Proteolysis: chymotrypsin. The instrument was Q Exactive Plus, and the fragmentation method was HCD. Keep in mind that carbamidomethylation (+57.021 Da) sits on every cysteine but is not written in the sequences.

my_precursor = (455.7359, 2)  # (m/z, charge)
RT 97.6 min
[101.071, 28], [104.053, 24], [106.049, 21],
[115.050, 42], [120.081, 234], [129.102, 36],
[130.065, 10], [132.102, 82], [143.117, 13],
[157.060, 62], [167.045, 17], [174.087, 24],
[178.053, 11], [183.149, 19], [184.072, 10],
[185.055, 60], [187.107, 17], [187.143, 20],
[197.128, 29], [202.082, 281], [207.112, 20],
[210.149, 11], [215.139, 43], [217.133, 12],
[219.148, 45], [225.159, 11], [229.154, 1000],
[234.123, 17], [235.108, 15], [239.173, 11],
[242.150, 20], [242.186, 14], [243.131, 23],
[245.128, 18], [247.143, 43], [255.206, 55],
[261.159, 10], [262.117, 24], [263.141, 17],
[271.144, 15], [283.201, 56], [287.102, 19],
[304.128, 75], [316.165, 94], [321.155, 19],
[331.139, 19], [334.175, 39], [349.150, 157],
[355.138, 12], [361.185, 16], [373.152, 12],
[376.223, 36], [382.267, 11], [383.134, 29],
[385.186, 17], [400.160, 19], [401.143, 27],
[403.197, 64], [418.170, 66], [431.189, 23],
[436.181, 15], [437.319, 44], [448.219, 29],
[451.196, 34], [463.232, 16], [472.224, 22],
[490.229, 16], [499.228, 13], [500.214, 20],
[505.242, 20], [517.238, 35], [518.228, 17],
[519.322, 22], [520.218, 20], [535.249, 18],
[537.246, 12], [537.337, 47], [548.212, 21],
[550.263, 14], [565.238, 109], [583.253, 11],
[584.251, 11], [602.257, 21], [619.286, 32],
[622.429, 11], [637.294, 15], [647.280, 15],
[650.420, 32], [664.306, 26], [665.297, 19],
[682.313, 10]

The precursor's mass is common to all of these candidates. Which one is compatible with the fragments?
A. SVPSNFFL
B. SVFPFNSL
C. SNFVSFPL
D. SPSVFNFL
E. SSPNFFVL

Candidate C: SNFVSFPL. For the b and y ions, the match counts are 2 for A, 3 for B, 8 for C, 1 for D and 1 for E.

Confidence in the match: 99%
Peak labels: y2 at 229.154, b2 at 202.082, immonium F at 120.081, b3 at 349.150, internal FVS-H2O at 316.165, y1 at 132.102, b2-NH3 at 185.055, internal FV-CO at 219.148, internal FV at 247.143, internal FVS at 334.175, y3 at 376.223, b5-H2O at 517.238, b4 at 448.219, b6-H2O at 664.306, internal NF at 262.117, a2 at 174.087, b4-NH3 at 431.189, internal SF-CO at 207.112, b6-NH3 at 665.297, b3-H2O at 331.139, a3 at 321.155, b5 at 535.249, internal FP at 245.128, b5-NH3 at 518.228, internal VS at 187.107, internal NF-CO at 234.123, internal NFV at 361.185, internal SF at 235.108, internal FP-CO at 217.133, b6 at 682.313, b2-H2O at 184.072